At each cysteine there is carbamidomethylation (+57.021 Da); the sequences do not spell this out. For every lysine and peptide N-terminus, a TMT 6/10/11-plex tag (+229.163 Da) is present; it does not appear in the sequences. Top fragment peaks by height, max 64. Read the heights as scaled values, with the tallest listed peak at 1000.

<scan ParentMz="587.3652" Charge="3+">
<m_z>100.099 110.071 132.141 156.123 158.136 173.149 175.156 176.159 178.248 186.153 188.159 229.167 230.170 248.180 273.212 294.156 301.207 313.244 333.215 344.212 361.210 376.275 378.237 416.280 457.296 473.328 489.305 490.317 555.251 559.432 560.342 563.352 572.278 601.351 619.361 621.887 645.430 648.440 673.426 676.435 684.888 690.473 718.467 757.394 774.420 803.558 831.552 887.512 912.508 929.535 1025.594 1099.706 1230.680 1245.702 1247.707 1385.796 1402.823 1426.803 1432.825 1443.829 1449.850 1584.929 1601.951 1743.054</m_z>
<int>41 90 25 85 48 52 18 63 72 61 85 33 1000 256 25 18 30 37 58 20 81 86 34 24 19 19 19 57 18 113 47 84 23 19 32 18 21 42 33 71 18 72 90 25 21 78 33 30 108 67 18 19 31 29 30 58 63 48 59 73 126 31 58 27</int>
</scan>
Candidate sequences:
* MKLPGRENK (firm)
Mods: only the fixed ones; Chemical formula: C69[13C]12H141N18[15N]3O19S; Error: -0.5 ppm; Explained intensity: 44%; Cleavages seen: 6 of 8; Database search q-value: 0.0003; From protein: Large ribosomal subunit protein eL18 (RPL18, Q07020)
Fragment matches: whole tag (230.170) | y6-NH3 (912.508) | b2 (718.467) | y1 (376.275) | b1 (361.210) | a3 (803.558) | a2 (690.473) | y6 (929.535) | a1 (333.215) | y2 (490.317) | b3 (831.552) | y3 (619.361) | b3++ (416.280) | y3-H2O (601.351) | y7-NH3 (1025.594)

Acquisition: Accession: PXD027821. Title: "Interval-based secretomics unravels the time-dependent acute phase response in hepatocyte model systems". The sample was prepared from Homo sapiens. Secretomes dried, processed by SP3, digested with trypsin/LysC, TMT-labelled, pooled, high-pH reversed-phase fractionated into 8 fractions; nanoLC C18 50 cm, DDA on Q Exactive Plus or Orbitrap Fusion Lumos. Sample conditions: material: secretome (cell culture supernatant). The sample was digested using trypsin.